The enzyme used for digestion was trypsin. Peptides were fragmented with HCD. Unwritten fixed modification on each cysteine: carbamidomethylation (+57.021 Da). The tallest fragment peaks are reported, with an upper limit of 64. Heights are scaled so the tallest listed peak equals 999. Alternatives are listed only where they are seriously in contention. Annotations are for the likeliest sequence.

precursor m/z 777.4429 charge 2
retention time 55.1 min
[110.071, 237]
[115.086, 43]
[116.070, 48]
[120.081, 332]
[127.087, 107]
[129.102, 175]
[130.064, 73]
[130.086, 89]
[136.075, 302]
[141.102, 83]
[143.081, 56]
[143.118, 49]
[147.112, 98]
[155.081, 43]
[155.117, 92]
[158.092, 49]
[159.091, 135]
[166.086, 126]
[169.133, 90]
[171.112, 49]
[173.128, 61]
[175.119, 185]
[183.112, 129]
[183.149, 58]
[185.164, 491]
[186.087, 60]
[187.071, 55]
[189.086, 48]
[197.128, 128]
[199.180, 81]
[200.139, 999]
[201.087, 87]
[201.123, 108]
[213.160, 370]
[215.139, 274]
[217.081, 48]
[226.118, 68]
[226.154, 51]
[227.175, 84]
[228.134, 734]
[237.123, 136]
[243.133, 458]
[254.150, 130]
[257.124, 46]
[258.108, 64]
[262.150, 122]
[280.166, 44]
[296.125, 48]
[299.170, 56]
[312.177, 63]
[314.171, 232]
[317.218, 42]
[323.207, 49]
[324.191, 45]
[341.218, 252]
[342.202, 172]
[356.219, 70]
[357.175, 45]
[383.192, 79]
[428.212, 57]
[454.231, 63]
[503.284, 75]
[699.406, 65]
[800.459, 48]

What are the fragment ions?
147.112: y1, 317.218: y3, 503.284: y5, 699.406: y7, 800.459: y8, 213.160: b2, 342.202: b3, 129.102: y1-H2O, 130.086: y1-NH3, 324.191: b3-H2O, 185.164: a2

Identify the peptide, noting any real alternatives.
VIEILADTPVGEAVK [99%]

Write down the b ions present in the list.
b2 and b3.

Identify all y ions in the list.
y1, y3, y5, y7 and y8.

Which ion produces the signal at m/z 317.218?
The identity of the m/z 317.218 peak is y3: the last 3 residues (AVK), charge 1+.